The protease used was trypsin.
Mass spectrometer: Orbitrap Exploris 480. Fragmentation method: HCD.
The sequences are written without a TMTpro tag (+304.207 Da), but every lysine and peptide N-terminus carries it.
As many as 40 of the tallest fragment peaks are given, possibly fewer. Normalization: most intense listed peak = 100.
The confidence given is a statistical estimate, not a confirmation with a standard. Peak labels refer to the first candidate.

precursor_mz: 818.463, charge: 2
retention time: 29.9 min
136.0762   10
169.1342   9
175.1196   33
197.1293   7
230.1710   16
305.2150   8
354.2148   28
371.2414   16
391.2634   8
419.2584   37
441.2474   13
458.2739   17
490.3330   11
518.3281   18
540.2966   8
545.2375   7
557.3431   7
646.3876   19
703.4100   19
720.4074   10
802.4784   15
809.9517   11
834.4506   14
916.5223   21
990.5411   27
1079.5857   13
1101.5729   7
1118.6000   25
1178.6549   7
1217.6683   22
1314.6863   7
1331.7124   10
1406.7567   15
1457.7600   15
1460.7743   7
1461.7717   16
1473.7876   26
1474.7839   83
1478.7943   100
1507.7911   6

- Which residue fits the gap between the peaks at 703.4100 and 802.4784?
  Gap of 99.0684 observed, consistent with residue mass 99.0684 for valine (V).

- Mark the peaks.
  419.2584 [b1], 175.1196 [y1], 354.2148 [y3-NH3], 990.5411 [y9], 1118.6000 [y10], 1217.6683 [y11], 916.5223 [b6], 646.3876 [b3], 703.4100 [b4], 518.3281 [b2], 458.2739 [y4], 371.2414 [y3], 802.4784 [b5], 834.4506 [y7], 441.2474 [y4-NH3], 1079.5857 [b7], 490.3330 [a2], 809.9517 [p-NH3^2], 720.4074 [y6], 136.0762 [immonium Y], 169.1342 [internal-PV-CO], 305.2150 [intact tag], 391.2634 [a1], 197.1293 [internal-PV], 1178.6549 [b8], 557.3431 [y5], 1101.5729 [y10-NH3]

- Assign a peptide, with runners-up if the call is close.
  NVQGVNYVSPVR 0.99

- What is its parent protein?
  Dipeptidyl peptidase 1 (Ctsc, P97821), residues 238 to 249.

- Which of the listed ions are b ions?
  b1, b2, b3, b4, b5, b6, b7 and b8.

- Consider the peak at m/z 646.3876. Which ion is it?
  Peak m/z 646.3876 -> b3: the first 3 residues (NVQ), charge 1+.

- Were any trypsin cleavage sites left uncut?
  No, none.